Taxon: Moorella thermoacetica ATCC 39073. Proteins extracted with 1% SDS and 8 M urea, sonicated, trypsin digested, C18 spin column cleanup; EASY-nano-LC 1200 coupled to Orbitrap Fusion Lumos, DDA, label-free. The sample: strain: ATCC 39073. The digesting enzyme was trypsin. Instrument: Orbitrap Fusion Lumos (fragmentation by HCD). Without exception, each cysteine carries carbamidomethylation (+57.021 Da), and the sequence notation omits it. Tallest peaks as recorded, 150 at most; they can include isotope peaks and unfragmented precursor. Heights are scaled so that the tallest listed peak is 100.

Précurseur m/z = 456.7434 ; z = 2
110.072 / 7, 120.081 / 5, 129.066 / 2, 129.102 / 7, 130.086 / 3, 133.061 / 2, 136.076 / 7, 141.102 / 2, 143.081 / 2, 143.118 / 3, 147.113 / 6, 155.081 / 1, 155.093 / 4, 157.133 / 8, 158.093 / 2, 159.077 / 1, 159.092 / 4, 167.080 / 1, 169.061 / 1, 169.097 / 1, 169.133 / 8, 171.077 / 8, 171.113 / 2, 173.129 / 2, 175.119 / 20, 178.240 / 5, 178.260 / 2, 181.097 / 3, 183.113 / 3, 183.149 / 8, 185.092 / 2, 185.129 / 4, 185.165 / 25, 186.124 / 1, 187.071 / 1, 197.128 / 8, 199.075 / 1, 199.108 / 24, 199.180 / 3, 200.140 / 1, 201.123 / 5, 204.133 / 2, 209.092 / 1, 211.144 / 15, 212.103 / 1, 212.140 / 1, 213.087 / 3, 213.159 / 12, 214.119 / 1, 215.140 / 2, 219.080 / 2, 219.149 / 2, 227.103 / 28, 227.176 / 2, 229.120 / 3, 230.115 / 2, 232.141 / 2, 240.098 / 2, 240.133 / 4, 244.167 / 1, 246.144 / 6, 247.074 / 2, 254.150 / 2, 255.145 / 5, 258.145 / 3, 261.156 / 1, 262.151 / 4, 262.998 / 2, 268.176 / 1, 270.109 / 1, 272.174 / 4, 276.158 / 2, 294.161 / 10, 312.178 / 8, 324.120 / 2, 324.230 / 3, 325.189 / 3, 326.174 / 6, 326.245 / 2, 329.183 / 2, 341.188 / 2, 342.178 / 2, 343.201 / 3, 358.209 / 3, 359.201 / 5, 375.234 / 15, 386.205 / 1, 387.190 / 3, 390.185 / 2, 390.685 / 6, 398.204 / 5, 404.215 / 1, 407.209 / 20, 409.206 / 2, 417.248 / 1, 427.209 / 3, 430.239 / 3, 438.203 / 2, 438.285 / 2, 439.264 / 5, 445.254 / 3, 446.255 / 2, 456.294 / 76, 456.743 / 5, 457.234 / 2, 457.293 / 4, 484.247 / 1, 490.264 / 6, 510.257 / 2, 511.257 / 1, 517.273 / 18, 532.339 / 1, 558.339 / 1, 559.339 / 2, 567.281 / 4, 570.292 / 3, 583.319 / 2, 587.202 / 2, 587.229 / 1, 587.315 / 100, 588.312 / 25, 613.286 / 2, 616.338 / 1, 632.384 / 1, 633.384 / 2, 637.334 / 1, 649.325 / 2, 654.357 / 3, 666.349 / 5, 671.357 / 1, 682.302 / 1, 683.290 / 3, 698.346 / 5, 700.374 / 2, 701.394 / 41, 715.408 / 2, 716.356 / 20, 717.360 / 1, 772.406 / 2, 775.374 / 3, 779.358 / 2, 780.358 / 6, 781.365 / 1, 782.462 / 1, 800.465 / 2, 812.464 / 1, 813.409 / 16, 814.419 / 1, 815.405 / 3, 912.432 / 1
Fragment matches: 175.12 (y1), 262.15 (y2), 375.23 (y3), 490.26 (y4), 587.32 (y5), 294.16 (y5++), 716.36 (y6), 813.41 (y7), 407.21 (y7++), 197.13 (b2), 326.17 (b3), 158.09 (y1-NH3), 358.21 (y3-NH3), 570.29 (y5-NH3), 698.35 (y6-H2O), 398.20 (y7-H2O++), 169.13 (a2), 456.74 (parent++), 717.36 (y6 13C), 814.42 (y7 13C)
Proposed peptide: VPEPDLSR 0.99
Modified residues: none
Formula: C39H65N11O14
Explained intensity: 31%
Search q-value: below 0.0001
Source protein: S-methyl-5-thioribose kinase (mtnK, A0A1J5JLA0)
Protein positions: 10-17
Species: Neomoorella thermoacetica
Order not shown by the fragments: none
Probable second peptide in the scan: LVLASASPR (2+, m/z 457.28): 213.16 (b2), 272.17 (y2), 326.25 (b3), 359.20 (y3), 430.24 (y4), 517.27 (y5), 588.31 (y6), 701.39 (y7), 800.47 (y8)